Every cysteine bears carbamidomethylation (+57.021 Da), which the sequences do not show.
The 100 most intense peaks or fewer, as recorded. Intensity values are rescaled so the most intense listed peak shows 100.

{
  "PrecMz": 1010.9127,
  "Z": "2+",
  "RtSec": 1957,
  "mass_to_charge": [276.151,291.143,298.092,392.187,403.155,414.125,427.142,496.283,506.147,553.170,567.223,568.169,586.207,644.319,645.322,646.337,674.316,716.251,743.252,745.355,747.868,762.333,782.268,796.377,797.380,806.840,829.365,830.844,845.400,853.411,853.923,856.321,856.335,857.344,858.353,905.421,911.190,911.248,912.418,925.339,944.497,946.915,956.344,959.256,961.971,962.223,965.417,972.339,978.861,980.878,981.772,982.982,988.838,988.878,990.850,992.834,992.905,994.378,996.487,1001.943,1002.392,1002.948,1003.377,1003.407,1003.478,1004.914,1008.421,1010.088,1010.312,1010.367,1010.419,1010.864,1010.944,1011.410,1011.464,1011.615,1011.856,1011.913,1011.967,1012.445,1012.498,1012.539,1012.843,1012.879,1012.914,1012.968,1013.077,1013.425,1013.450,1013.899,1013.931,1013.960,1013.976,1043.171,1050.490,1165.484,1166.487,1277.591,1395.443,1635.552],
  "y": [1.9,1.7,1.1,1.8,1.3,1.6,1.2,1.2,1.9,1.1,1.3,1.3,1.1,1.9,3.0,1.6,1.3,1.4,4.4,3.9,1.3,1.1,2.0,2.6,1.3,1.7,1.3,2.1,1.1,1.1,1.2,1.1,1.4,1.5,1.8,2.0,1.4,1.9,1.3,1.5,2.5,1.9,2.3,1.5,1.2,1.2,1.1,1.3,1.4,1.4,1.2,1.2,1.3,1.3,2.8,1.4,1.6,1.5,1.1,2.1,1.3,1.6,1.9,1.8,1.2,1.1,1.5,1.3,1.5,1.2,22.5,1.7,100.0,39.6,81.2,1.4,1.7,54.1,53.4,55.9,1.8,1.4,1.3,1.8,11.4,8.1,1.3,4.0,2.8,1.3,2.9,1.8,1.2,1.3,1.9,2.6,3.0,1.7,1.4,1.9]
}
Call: none found
Measured neutral mass: 2019.811 Da

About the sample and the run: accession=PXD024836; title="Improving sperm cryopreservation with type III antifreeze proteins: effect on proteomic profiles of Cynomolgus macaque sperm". Conditions of this sample: organism: Macaca fascicularis; material: sperm. Digestion protease: trypsin. Instrument used: timsTOF Pro.